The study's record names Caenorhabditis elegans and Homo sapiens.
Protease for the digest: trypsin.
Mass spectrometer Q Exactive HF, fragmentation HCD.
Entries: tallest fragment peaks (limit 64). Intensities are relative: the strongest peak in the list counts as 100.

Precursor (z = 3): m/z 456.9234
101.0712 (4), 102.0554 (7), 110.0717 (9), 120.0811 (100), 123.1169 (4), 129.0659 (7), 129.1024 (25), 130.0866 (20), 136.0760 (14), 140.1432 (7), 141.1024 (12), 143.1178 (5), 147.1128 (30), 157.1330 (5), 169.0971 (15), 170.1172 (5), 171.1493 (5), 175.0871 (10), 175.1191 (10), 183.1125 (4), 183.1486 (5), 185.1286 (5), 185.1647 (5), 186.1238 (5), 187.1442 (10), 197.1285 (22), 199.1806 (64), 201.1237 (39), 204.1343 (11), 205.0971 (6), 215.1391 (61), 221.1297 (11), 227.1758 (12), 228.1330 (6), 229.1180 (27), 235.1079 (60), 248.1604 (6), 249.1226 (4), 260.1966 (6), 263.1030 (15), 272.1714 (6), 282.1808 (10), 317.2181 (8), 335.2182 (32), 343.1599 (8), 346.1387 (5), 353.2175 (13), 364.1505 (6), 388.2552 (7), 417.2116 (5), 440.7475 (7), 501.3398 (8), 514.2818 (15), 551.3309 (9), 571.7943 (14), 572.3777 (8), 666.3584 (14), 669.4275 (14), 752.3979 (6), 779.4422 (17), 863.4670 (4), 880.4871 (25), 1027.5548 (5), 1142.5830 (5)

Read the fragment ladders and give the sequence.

The neutral mass is 1367.748 Da for the 3+ precursor at m/z 456.9234.

The y series goes from the C-terminus, and its starting value is water plus a proton (19.018):
y1 147.1128: +128.0950 = K
y2 248.1604: +101.0476 = T
y4 551.3309: +303.1705 = a gap consistent with F + R
y5 666.3584: +115.0275 = D
y6 779.4422: +113.0838 = L/I
y7 880.4871: +101.0449 = T
y8 1027.5548: +147.0677 = F
y9 1142.5830: +115.0282 = D
The gap from the last y ion to the whole peptide (MH+) is 226.17, which corresponds to a gap consistent with L/I + L/I

What the steps support is [226.17]DFTLD[303.1705]TK; they leave the rest open. Any L could be I.

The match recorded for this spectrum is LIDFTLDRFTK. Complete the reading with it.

- LI: calculated 226.168, observed 226.17
- RF: calculated 303.170, observed 303.1705
Its calculated mass is 1367.745 Da, and the precursor gives 1367.748.

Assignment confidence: 0.99
Ions assigned: immonium F (120.0811), y1-H2O (129.1024), y1-NH3 (130.0866), y1 (147.1128), a2 (199.1806), b2 (227.1758), y2 (248.1604), internal-DFT-H2O (346.1387), internal-DFT (364.1505), y7 2+ (440.7475), y8 2+ (514.2818), y4 (551.3309), y9 2+ (571.7943), y5 (666.3584), y6 (779.4422), y7-NH3 (863.4670), y7 (880.4871), y8 (1027.5548), y9 (1142.5830)